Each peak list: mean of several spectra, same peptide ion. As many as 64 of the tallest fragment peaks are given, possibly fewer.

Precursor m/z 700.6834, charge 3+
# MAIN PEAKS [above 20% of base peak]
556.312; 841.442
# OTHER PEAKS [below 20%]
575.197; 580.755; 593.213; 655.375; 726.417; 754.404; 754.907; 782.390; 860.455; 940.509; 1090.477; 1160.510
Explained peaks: 556.312 (y_5); 655.375 (y_6); 726.417 (y_7); 841.442 (y_8); 940.509 (y_9); 754.404 (y_15++); 593.213 (b_6); 1160.510 (b_12); 575.197 (b_6-H2O); 754.907 (y_15++ iso1)
Sequences that fit:
- GDGESFPTVQAAVDAVPLGNR, highly likely
Modified residues: none
Theoretical neutral mass: 2099.0283 Da
Matched intensity: 87%
Bond coverage: 6 of 20

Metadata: The sample comes from Zea mays. Fragmentation | CID.